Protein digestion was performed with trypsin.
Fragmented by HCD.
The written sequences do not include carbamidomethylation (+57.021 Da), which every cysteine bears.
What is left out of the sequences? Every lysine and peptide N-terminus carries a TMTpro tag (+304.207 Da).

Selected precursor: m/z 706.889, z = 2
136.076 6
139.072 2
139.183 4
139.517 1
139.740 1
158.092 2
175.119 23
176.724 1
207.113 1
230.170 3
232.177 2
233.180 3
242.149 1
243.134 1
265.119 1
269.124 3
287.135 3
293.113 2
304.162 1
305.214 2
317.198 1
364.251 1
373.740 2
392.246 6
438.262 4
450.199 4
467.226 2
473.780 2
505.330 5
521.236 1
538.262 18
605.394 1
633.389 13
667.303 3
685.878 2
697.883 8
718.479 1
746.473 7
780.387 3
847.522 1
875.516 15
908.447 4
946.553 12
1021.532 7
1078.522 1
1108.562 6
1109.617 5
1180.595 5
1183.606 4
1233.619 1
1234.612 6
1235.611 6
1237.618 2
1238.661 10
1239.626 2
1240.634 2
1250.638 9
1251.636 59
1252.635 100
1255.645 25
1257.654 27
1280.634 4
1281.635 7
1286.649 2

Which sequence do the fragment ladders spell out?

The precursor, m/z 706.889 with charge state 2+, has neutral mass 1411.763 Da.

y-ion ladder, read starting at the C-terminus, from H2O plus a proton (19.018):
y1 175.119: +156.101 = R
y2 304.162: +129.043 = E
y3 467.226: +163.064 = Y
y4 538.262: +71.036 = A
y5 667.303: +129.041 = E
y6 780.387: +113.084 = L/I
y7 908.447: +128.060 = Q
y8 1021.532: +113.085 = L/I
From the last y ion to the intact peptide (MH+): 391.24 = S with the terminal +304.21

b ladder as read from the N-terminus, with a proton (1.007) as the base:
b1 392.246: +391.239 = S with the terminal +304.21
b2 505.330: +113.084 = L/I
b3 633.389: +128.059 = Q
b4 746.473: +113.084 = L/I
b5 875.516: +129.043 = E
b6 946.553: +71.037 = A
b7 1109.617: +163.064 = Y
b8 1238.661: +129.044 = E
From the end of the b ladder to the whole peptide (MH+, less water): 156.10 = R

Result: SLQIEAYER, 1411.763 Da (calculated). Caveat: nothing in these steps tells L from I.

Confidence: 0.99
Peak annotations: y1 at 175.12, y4 at 538.26, b5 at 875.52, b3 at 633.39, b6 at 946.55, b8 at 1238.66, prec-H2O++ at 697.88, y8 at 1021.53, b4 at 746.47, b1 at 392.25, Imm-Y at 136.08, b7 at 1109.62, b2 at 505.33, y7 at 908.45, y3-NH3 at 450.20, y6 at 780.39, y2-NH3 at 287.14, y5 at 667.30, y1-NH3 at 158.09, whole tag at 305.21, y3 at 467.23, y2 at 304.16, a4 at 718.48, a3 at 605.39, y4-NH3 at 521.24, a1 at 364.25, a5 at 847.52